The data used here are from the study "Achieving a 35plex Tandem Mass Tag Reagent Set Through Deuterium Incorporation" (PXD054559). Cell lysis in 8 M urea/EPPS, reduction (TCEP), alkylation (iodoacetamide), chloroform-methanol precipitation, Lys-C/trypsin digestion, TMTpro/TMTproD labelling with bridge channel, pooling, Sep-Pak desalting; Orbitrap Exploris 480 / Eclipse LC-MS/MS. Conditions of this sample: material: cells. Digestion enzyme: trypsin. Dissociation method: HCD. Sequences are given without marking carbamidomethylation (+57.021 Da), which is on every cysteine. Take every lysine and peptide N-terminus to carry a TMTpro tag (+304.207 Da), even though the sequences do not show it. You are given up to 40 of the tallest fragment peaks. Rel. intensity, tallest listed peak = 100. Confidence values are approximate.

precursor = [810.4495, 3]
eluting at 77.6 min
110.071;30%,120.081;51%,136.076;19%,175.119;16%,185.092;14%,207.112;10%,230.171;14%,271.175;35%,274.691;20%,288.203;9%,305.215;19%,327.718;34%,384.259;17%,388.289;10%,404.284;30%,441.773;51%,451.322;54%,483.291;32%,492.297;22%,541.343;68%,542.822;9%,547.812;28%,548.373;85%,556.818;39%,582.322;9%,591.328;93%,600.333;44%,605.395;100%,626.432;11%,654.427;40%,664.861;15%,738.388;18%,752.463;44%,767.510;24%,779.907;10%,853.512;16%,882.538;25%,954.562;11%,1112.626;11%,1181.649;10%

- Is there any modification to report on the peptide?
  No, none.

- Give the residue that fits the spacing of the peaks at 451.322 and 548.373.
  The difference is 97.051, which corresponds to proline (P), residue mass 97.053.

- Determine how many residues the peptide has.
  The peptide is 16 residues long.

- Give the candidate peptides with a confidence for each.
  VHILDTESFETTFGPK [high]

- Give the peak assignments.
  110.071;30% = imm H,120.081;51% = imm F,136.076;19% = unassigned,175.119;16% = unassigned,185.092;14% = unassigned,207.112;10% = unassigned,230.171;14% = unassigned,271.175;35% = b2++,274.691;20% = y2++,288.203;9% = unassigned,305.215;19% = intact tag,327.718;34% = b3++,384.259;17% = b4++,388.289;10% = unassigned,404.284;30% = b1,441.773;51% = b5++,451.322;54% = y1,483.291;32% = b6-H2O++,492.297;22% = b6++,541.343;68% = b2,542.822;9% = unassigned,547.812;28% = b7-H2O++,548.373;85% = y2,556.818;39% = b7++,582.322;9% = unassigned,591.328;93% = b8-H2O++,600.333;44% = b8++,605.395;100% = y3,626.432;11% = a3,654.427;40% = b3,664.861;15% = b9-H2O++,738.388;18% = b10++,752.463;44% = y4,767.510;24% = b4,779.907;10% = b11-H2O++,853.512;16% = y5,882.538;25% = b5,954.562;11% = y6,1112.626;11% = b7,1181.649;10% = b8-H2O